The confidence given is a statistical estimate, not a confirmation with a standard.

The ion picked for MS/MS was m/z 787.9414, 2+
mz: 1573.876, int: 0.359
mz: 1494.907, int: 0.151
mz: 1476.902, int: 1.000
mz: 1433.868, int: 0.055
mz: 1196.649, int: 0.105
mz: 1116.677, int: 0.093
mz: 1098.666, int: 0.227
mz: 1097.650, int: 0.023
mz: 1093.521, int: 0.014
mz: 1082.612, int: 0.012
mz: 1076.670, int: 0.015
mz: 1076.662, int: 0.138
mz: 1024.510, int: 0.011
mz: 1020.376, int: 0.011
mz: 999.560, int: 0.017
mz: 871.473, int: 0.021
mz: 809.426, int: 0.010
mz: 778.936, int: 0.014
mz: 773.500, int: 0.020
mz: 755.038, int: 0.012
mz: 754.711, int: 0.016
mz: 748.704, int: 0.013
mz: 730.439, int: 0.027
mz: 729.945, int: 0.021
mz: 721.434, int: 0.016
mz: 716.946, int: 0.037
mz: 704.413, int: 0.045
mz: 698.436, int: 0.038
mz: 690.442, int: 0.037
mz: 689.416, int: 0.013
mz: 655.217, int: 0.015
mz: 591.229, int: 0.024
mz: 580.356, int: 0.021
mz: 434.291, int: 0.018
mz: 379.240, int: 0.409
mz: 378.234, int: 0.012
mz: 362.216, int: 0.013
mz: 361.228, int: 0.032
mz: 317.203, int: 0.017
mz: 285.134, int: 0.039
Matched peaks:
y3: 379.240
b10-H3PO4: 1098.666
y9: 1076.662
b10: 1196.649
y6: 704.413
y3-H2O: 361.228
b7: 871.473
y10-H3PO4(2+): 580.356
b7-H3PO4: 773.500
parent-H2O(2+): 778.936
y3-NH3: 362.216
Likeliest peptide: ANK(+4.03)T(+79.97)PLR(+6.02)PLDPTR(+6.02)
Chance of being right: 85%
Modifications: a SILAC label on K3, phosphorylation on T4, a heavy SILAC label on R7 and a heavy SILAC label on R13; Molecular formula: C52[13C]12H108[2H]4N21O22P; Intensity explained: 33%; Bonds covered: 3 of 12; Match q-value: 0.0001; Source protein: Eukaryotic translation initiation factor 4 gamma 1 (EIF4G1, Q04637); Residues: 644-656; Species: Homo sapiens; Observed mass: 1573.868 Da; Stretches of unproven order: A1-T4, P5-R7, P8-D10, P11-R13

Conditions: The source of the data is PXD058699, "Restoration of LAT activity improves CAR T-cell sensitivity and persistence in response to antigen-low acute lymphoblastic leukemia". The sample was obtained from Homo sapiens. Protease: trypsin. Instrument for these spectra: Q Exactive HF-X. Processing: isotope clusters collapsed and converted to charge 1; other peaks left as measured.